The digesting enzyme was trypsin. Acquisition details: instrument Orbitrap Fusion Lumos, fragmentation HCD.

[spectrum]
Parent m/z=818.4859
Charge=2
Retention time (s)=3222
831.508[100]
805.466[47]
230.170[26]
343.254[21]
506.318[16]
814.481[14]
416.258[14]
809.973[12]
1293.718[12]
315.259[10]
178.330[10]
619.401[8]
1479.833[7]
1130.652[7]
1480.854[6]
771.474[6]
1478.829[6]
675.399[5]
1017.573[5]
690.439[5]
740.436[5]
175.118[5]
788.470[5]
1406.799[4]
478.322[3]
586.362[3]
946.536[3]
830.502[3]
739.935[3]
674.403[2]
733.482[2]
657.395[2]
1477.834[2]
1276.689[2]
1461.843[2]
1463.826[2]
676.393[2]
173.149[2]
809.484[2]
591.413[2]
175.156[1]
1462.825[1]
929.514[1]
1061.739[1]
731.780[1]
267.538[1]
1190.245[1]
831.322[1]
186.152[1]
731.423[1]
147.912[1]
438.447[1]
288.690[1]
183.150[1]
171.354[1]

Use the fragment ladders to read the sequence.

For precursor m/z 818.4859 and charge 2+: neutral mass 1634.957 Da.

y series read C-terminus first; origin at water plus a proton (19.018):
y1 175.118: +156.100 = R
y(n) 831.508: +656.390 = residues left unassigned
y(n) 946.536: +115.028 = D
y(n) 1017.573: +71.037 = A
y(n) 1130.652: +113.079 = L/I
y(n) 1293.718: +163.066 = Y
Subtracting the last y ion from MH+: 342.25 = L/I with the terminal +229.16

b series from the N-terminal end, starting value H+ (1.007):
b1 343.254: +342.247 = L/I with the terminal +229.16
b2 506.318: +163.064 = Y
b3 619.401: +113.083 = L/I
b4 690.439: +71.038 = A
b5 805.466: +115.027 = D
b(n) 1461.843: +656.377 = residues left unassigned
Beyond the last b ion, up to the whole peptide (MH+, less water): 156.11 = R

Result: (+229.16)-LYLAD[656.377 Da]R, incomplete where a mass is shown. Any L could be I.

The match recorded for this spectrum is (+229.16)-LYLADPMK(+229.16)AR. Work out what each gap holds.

PMK(+229.16)A weighs 656.388, for the gap of 656.377.
Peptide mass: 1634.958 Da (calculated).

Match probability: 0.99
Peak labels: 175.118 [y1] | 230.170 [intact tag] | 315.259 [a1] | 343.254 [b1] | 416.258 [y5++] | 478.322 [a2] | 506.318 [b2] | 586.362 [internal PMK(+229.16)] | 591.413 [a3] | 619.401 [b3] | 657.395 [internal PMK(+229.16)A] | 690.439 [b4] | 805.466 [b5] | 809.484 [p-H2O++] | 809.973 [p-NH3++] | 814.481 [y5-NH3] | 831.508 [y5] | 929.514 [y6-NH3] | 946.536 [y6] | 1017.573 [y7] | 1130.652 [y8] | 1276.689 [y9-NH3] | 1293.718 [y9] | 1461.843 [b9]